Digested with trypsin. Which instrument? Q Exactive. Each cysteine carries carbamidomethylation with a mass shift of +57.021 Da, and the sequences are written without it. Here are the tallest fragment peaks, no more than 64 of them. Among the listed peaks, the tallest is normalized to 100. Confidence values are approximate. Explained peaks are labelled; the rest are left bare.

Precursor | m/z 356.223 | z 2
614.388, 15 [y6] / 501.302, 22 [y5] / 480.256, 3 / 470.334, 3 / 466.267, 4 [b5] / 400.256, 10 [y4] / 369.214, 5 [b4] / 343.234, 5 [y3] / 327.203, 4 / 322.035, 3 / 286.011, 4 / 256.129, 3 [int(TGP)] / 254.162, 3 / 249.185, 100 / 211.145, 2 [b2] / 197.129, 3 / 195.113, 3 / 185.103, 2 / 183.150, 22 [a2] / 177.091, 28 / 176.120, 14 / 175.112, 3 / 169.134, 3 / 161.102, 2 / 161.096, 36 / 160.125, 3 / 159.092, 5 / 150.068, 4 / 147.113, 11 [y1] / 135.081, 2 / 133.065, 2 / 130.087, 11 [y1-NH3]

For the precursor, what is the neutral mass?
Evaluating 2 × (m/z − 1.00728) gives 710.431 Da.

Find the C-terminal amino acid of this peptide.
Lysine (K).

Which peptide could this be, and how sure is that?
- PLTGPVK (almost certain, 99%)

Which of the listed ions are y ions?
y1, y3, y4, y5 and y6.

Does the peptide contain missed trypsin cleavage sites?
No missed cleavages.

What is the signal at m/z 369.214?
The peak at m/z 369.214 is the ion b4, which here means the first 4 residues (PLTG), charge 1+.

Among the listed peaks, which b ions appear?
b2, b4 and b5.